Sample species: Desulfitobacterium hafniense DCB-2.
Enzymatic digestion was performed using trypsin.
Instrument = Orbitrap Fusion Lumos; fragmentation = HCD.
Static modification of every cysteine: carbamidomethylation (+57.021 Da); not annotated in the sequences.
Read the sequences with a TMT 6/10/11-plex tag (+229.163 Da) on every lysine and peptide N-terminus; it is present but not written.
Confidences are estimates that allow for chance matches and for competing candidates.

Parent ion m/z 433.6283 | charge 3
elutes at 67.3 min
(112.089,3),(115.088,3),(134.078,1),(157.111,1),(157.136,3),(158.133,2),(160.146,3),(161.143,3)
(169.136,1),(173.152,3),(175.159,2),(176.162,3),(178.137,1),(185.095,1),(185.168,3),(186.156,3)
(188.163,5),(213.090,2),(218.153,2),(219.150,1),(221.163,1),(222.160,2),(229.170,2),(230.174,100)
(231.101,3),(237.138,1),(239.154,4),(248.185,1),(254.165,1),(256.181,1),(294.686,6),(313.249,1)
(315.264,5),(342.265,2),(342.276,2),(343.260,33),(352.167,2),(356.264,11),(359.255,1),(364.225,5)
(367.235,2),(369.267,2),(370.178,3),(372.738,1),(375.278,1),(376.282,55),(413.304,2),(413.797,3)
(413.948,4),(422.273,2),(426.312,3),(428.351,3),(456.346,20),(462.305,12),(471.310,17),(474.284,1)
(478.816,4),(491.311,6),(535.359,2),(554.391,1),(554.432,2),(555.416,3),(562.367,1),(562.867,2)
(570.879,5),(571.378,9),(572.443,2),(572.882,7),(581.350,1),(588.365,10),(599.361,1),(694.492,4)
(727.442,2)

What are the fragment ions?
376.28 y1 +K
491.31 y2 +D
588.37 y3 +P
294.69 y3^2
372.74 y4^2 +R
422.27 y5^2 +V
478.82 y6^2 +I
343.26 b1 +I
456.35 b2 +I
555.42 b3 +V
356.26 b4^2 +R
462.31 b6^2 +PD
359.26 y1-NH3
474.28 y2-NH3
727.44 y4-NH3
364.23 y4-NH3^2
694.49 b4-NH3
315.26 a1
428.35 a2
185.10 int(PD-CO)
213.09 int(PD)
254.17 int(RP)
256.18 int(VR)
369.27 int(IVR)
112.09 imm(R-NH3)
230.17 intact tag

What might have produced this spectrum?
{"IIVRPDK": "99%"}

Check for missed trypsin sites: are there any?
None were missed.

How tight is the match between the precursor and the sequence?
Calculated m/z: 433.6235; error: +11.0 ppm.

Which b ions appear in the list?
b1, b2, b3, b4 and b6.

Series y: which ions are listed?
y1, y2, y3, y4, y5 and y6.